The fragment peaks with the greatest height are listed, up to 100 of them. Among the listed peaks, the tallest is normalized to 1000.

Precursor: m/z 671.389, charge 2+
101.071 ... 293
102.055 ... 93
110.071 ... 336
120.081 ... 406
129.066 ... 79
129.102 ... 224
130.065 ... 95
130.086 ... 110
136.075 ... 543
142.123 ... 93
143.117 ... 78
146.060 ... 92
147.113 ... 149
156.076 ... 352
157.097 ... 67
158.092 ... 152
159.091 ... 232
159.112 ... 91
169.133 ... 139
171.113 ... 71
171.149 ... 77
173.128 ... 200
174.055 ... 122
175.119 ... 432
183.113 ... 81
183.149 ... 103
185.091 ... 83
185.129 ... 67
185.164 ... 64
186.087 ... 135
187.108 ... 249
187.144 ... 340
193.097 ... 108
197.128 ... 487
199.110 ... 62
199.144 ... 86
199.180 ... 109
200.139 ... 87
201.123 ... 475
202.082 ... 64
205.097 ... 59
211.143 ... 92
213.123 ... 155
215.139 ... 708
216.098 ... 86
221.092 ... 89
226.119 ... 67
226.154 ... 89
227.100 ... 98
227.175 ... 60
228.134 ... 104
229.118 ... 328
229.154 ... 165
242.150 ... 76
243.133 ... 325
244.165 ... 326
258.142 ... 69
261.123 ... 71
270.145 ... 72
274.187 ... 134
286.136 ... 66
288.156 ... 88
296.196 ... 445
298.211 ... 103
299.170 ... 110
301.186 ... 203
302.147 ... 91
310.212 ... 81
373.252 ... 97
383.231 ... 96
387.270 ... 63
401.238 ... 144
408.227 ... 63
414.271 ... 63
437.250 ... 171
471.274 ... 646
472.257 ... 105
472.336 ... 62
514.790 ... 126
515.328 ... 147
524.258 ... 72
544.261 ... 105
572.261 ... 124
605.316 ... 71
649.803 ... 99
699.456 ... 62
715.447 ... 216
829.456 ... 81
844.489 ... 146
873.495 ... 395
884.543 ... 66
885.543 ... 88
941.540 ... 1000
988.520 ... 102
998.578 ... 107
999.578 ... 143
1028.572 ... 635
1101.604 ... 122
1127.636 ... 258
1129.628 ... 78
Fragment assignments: 175.12 y1 +R, 274.19 y2 +V, 387.27 y3 +L, 515.33 y4 +Q, 715.45 y6 +SI, 844.49 y7 +E, 941.54 y8 +P, 471.27 y8++, 1028.57 y9 +S, 514.79 y9++, 1127.64 y10 +V, 215.14 b2 +LT, 401.24 b4 +VS, 158.09 y1-NH3, 197.13 b2-H2O, 296.20 b3-H2O, 383.23 b4-H2O, 187.14 a2, 270.15 int. TVS-H2O, 288.16 int. TVS, 101.07 immonium Q, 102.06 immonium E
Putative peptide: LTVSPESIQLVR (99%)
Mods: none; Monoisotopic mass: 1340.7664 Da; Explained intensity: 39%; Cleavages seen: 9 of 11; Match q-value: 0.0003; Precursor neutral mass: 1340.763 Da; Peptide ends: one end was not made by the enzyme; Order not fixed by the main ion series: L1-T2, S7-I8

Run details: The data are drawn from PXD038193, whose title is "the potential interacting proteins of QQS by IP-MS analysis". Sampled organism(s): Arabidopsis thaliana. Recorded for this sample: material: anthers; time: flower stage 12-15; genotype: wild type; extract: anti-FLAG immunoprecipitation. Peptides were produced with trypsin as the protease. The measurements used LTQ as the mass spectrometer and HCD for fragmentation.